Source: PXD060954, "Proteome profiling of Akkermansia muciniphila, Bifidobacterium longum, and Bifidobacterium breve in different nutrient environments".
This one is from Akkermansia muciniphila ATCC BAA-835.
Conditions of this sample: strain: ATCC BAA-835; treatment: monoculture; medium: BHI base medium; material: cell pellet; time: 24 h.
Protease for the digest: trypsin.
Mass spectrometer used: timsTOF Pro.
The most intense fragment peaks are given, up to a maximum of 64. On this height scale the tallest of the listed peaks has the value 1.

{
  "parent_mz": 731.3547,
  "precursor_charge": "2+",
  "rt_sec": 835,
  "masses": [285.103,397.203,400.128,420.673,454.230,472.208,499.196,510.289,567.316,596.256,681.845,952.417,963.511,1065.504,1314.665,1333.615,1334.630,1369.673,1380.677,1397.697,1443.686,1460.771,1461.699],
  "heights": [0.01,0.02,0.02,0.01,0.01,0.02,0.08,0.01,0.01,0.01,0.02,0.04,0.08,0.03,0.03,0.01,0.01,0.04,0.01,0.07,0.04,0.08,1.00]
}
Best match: M[Oxidation]HDVPENLLYSK (99%)
Mods: oxidation on M1; Chemical formula: C64H100N16O21S; Theoretical neutral mass: 1460.6970 Da; Precursor error: -1.4 ppm; Intensity explained: 82%; From protein: Glycine cleavage system H protein (gcvH, B2UNH3); Organism: Akkermansia muciniphila; Order taken from the database: E6-L8, Y10-K12
Fragment ions: y3 (397.20), y4 (510.29), y8 (963.51), y11 (1314.67), b2 (285.10), b3 (400.13), b4 (499.20), b5 (596.26), b8 (952.42), b9 (1065.50), parent (1461.70), int. PENL (454.23), int. PENLL (567.32)